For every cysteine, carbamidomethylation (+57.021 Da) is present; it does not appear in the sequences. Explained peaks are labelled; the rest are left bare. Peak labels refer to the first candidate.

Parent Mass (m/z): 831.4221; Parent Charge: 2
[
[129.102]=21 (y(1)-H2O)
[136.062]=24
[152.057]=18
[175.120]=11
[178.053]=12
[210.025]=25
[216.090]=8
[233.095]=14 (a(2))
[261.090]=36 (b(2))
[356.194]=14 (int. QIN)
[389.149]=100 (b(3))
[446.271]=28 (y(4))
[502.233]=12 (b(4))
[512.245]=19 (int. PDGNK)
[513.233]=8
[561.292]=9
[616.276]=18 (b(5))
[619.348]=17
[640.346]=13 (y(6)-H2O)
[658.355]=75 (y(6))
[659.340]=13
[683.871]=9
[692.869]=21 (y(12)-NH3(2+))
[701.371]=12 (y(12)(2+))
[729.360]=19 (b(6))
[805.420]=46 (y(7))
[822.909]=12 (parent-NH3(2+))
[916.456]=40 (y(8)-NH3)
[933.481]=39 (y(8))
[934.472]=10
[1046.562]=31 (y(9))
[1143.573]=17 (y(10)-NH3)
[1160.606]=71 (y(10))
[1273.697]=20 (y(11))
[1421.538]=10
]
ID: MEQINIQFPDGNKK, 0.99
Modifications: none
Molecular formula: C72H116N20O23S
Monoisotopic mass: 1660.8243 Da
Cleavages seen: 8 of 13
Source protein: Threonine--tRNA ligase (thrS, P67584)
Location: 1-14
Neutral mass: 1660.830 Da

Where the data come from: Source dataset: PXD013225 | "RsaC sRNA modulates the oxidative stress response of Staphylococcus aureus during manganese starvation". This sample is of Staphylococcus aureus origin. Conditions of this sample: material: cytoplasmic proteins; method: label-free nanoLC-MS/MS. The proteins were cleaved with trypsin.